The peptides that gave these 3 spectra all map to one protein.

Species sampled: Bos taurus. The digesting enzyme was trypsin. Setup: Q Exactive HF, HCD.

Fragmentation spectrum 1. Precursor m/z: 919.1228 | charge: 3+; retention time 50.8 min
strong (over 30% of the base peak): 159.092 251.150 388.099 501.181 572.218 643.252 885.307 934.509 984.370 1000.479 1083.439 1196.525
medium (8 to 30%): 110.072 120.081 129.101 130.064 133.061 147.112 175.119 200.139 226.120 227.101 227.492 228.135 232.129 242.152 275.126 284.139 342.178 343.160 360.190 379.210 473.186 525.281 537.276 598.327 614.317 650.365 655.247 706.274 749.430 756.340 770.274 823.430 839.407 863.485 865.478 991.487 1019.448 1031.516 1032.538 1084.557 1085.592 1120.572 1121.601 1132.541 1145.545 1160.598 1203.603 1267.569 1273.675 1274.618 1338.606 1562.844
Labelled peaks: Imm-H 110.072 | y1 133.061 | Imm-W 159.092 | y2 232.129 | b2 251.150 | y3-H2O 342.178 | y3-NH3 343.160 | y3 360.190 | b3 379.210 | int(PWIQ) 525.281 | b5 537.276 | b6 650.365 | b7 749.430 | b8 863.485 | b9 934.509 | b18-H2O++ 991.487 | b18++ 1000.479 | b10 1120.572
Suggested sequence: LHQTGIVNAWTSGNYDKNPWIQVN
Conf.: 99%

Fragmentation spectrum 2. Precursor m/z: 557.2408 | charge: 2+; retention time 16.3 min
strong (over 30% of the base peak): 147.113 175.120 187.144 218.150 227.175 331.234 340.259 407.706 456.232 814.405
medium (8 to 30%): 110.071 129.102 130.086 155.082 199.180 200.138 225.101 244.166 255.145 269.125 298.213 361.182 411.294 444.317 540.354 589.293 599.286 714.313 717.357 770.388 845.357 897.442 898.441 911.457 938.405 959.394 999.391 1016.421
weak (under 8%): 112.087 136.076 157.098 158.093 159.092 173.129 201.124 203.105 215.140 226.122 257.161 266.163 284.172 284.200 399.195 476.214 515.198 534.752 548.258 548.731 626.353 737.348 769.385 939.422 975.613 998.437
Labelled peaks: Imm-H 110.071 | y1-H2O 129.102 | y1-NH3 130.086 | y1 147.113 | b2 155.082 | y2-H2O 266.163 | b3 269.125 | y2 284.172 | b5 515.198 | precursor-NH3++ 548.731 | y5 599.286 | y6 714.313 | y7 845.357 | y8 959.394 | y9-NH3 999.391 | y9 1016.421
Suggested sequence: PGNMDNNSHK
Conf.: 99%

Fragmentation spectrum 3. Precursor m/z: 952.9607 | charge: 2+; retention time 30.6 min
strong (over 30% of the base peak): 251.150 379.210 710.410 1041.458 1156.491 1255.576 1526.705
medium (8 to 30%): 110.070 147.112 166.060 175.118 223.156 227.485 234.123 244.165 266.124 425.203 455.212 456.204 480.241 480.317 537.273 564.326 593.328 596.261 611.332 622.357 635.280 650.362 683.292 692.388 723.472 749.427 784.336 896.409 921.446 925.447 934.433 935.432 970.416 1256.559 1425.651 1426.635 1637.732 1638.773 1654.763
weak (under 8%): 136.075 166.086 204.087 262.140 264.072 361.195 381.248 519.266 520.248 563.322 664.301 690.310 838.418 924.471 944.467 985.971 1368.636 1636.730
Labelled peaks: Imm-H 110.070 | Imm-Y 136.075 | y1 147.112 | a2 223.156 | b2 251.150 | y2 262.140 | int(HQ) 266.124 | b3-H2O 361.195 | b3 379.210 | y3 425.203 | b5-H2O 519.266 | b5-NH3 520.248 | b5 537.273 | y5 596.261 | b6 650.362 | y6 683.292 | b7 749.427 | y7 784.336 | y16++ 896.409 | y8 970.416 | y9 1041.458 | y10 1156.491 | y11 1255.576 | y12 1368.636 | y13 1425.651 | y14 1526.705 | y15-H2O 1636.730 | y15-NH3 1637.732 | y15 1654.763
Suggested sequence: LHQTGIVN(deam)AWTSGNYDK
Conf.: 99%

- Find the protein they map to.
  Lactadherin (MFGE8, Q95114).

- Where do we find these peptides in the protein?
  LHQTGIVNAWTSGNYDK (147-163), LHQTGIVNAWTSGNYDKNPWIQVN (147-170), PGNMDNNSHK (385-394).

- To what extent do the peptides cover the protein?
  Together they cover 34 out of 427 residues (8%).